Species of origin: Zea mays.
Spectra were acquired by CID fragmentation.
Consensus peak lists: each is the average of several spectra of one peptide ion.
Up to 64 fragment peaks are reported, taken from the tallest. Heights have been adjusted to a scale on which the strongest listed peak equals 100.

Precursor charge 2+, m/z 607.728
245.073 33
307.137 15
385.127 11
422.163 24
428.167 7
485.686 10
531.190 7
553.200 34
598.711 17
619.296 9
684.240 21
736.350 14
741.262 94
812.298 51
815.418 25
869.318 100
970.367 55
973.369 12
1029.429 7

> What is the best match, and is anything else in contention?
DETGAGMMDC[Carbamidomethyl]K [0.99]

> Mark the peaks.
{"245.07": "b2", "307.14": "y2", "385.13": "b4-H2O", "422.16": "y3", "485.69": "y9++", "531.19": "b6", "553.20": "y4", "598.71": "prec-H2O++", "684.24": "y5", "741.26": "y6", "812.30": "y7", "869.32": "y8", "970.37": "y9"}

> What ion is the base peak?
m/z 869.318 = y8; the last 8 residues (GAGMMDCK), charge 1+.

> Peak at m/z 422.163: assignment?
The m/z 422.163 peak is y3, meaning the last 3 residues (DCK), charge 1+.

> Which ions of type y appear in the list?
y2, y3, y4, y5, y6, y7, y8 and y9.